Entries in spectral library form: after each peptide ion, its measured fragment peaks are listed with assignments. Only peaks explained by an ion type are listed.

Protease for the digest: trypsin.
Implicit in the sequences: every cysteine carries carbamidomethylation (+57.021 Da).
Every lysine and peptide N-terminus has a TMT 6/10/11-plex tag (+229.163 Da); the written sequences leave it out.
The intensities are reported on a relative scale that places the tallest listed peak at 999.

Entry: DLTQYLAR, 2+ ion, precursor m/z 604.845
moz 136.075; relInt 999; id imm Y
moz 157.107; relInt 45; id y1-H2O
moz 158.091; relInt 345; id y1-NH3
moz 175.118; relInt 511; id y1
moz 229.132; relInt 79; id y2-NH3
moz 230.169; relInt 54; id whole tag
moz 345.197; relInt 159; id b1
moz 458.281; relInt 133; id b2
moz 522.304; relInt 33; id y4
moz 531.330; relInt 84; id a3
moz 541.314; relInt 46; id b3-H2O
moz 559.325; relInt 136; id b3
moz 650.350; relInt 50; id y5
moz 659.395; relInt 92; id a4
moz 669.371; relInt 94; id b4-H2O
moz 687.385; relInt 666; id b4
moz 751.404; relInt 154; id y6
moz 833.432; relInt 31; id b5-NH3
moz 850.446; relInt 212; id b5
moz 864.493; relInt 202; id y7
moz 963.537; relInt 71; id b6
Probability: 0.99

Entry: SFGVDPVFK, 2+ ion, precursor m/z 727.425
moz 120.080; relInt 77; id imm F
moz 169.133; relInt 32; id internal-PV-CO
moz 197.126; relInt 41; id internal-PV
moz 230.169; relInt 583; id whole tag
moz 289.206; relInt 65; id a1
moz 317.200; relInt 69; id b1
moz 376.274; relInt 94; id y1
moz 436.278; relInt 74; id a2
moz 464.269; relInt 60; id b2
moz 521.287; relInt 43; id b3
moz 523.342; relInt 119; id y2
moz 592.364; relInt 108; id a4
moz 620.359; relInt 140; id b4
moz 622.416; relInt 42; id y3
moz 718.418; relInt 44; id parent-H2O++
moz 718.920; relInt 108; id parent-NH3++
moz 719.463; relInt 999; id y4
moz 735.385; relInt 887; id b5
moz 834.487; relInt 143; id y5
moz 903.510; relInt 50; id a7
moz 931.510; relInt 73; id b7
moz 990.580; relInt 86; id y7
moz 1078.575; relInt 22; id b8
moz 1137.652; relInt 68; id y8
Probability: 0.99